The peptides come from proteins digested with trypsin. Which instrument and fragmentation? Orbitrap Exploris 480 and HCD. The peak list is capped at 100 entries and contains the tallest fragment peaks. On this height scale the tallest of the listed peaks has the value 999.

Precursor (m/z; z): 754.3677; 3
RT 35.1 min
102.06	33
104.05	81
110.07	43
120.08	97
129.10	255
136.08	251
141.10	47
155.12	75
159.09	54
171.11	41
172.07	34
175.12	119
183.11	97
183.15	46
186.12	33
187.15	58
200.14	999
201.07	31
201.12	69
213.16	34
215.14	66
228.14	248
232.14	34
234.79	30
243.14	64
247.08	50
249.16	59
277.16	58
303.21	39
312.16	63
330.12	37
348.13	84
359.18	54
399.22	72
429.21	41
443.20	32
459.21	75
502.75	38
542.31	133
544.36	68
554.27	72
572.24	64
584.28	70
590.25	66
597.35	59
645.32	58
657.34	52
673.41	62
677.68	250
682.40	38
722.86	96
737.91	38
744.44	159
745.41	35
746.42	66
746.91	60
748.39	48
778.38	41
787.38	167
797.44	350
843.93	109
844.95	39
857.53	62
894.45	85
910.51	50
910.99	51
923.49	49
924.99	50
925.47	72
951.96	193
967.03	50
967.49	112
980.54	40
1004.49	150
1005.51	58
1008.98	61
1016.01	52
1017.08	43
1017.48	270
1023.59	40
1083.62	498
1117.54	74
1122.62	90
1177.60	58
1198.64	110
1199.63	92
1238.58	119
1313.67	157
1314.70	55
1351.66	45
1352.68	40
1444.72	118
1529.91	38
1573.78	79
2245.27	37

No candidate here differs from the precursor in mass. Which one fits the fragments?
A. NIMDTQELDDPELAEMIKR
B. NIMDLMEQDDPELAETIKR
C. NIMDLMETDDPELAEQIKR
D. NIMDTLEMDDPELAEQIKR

D, sequence NIMDTLEMDDPELAEQIKR. Totals of matched b and y ions: 8 for A, 7 for B, 16 for C and 21 for D.

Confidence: almost certain, 99%
Peak annotations: 200.14 = a2; 1083.62 = y9; 1017.48 = y17^2; 228.14 = b2; 951.96 = y16^2; 787.38 = y13^2; 744.44 = y6; 1313.67 = y11; 542.31 = y9^2; 175.12 = y1; 1444.72 = y12; 1198.64 = y10; 843.93 = y14^2; 722.86 = y12^2; 894.45 = y15^2; 348.13 = MDT internal; 104.05 = imm(M); 1573.78 = y13; 459.21 = DTLE internal; 544.36 = y4; 215.14 = TL internal; 243.14 = LE internal; 673.41 = y5; 857.53 = y7; 1008.98 = y17-17^2; 187.15 = TL-28 internal; 359.18 = b3; 657.34 = y11^2; 247.08 = MD internal; 778.38 = y13-18^2; 303.21 = y2; 102.06 = imm(E)
Another precursor seems to contribute: RLQDETGGFYALIPTAFHPK [z=3] - 797.44 = y7; 910.51 = y8; 1004.49 = b9; 1238.58 = b11